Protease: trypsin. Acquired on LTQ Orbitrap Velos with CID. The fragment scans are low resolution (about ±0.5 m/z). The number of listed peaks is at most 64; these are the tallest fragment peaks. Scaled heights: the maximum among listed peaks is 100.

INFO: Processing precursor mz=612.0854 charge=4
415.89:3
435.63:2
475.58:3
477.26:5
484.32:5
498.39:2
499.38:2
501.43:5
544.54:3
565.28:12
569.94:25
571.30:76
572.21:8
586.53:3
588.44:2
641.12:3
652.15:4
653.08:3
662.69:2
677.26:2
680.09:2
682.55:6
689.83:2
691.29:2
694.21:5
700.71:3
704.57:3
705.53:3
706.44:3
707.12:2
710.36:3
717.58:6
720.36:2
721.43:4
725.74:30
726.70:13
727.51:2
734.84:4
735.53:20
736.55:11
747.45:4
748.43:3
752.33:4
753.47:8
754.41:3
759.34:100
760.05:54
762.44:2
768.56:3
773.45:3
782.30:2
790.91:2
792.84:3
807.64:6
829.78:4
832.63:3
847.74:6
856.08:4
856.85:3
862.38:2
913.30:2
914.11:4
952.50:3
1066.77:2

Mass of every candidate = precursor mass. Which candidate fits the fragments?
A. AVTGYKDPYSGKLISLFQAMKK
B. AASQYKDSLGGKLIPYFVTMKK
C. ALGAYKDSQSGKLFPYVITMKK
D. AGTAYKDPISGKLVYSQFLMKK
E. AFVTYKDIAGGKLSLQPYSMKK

A = AVTGYKDPYSGKLISLFQAMKK.

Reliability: 99%
Fragment annotation: {"y(4)": 477.26, "y(6)": 752.33, "y(8)": 952.50, "y(15)³⁺": 571.30, "y(20)³⁺": 759.34, "b(11)²⁺": 569.94, "y(15)-H2O³⁺ or b(16)³⁺": 565.28, "y(19)³⁺ or y(13)²⁺": 725.74, "b(7) or y(6)-NH3": 735.53, "y(20)-H2O³⁺ or y(20)-NH3³⁺": 753.47}